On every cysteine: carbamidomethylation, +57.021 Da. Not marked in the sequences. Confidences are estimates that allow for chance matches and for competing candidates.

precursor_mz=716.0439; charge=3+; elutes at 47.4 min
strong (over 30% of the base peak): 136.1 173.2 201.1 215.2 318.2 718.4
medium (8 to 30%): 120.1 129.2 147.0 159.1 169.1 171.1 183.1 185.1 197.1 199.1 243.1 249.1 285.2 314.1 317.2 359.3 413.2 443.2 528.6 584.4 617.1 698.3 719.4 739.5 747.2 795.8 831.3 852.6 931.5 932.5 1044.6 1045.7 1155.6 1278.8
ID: SILEINPTSFIAIYGNHEK (confidence 99%)
Modifications: none
Theoretical neutral mass: 2145.1106 Da
Backbone bonds with an ion: 11 of 18
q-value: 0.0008
Assigned peaks:
  147.0 y1
  413.2 y3
  584.4 y5
  747.2 y6
  931.5 y8
  1044.6 y9
  1278.8 y11
  795.8 y14²⁺
  852.6 y15²⁺
  201.1 b2
  314.1 b3
  443.2 b4
  129.2 y1-H2O
  183.1 b2-H2O
  173.2 a2
  120.1 F immonium
  136.1 Y immonium
  932.5 y8 M+1

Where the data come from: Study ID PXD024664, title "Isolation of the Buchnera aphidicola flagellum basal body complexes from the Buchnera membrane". The sample was obtained from Buchnera aphidicola str. APS (Acyrthosiphon pisum). The sample: strain: APS (symbiont of Acyrthosiphon pisum); material: Buchnera cells isolated from pea aphids; host: Acyrthosiphon pisum line LSR1, 4th instar. The proteins underwent trypsin digestion. Instrument = Orbitrap Fusion. The fragment scans are low resolution (about ±0.5 m/z).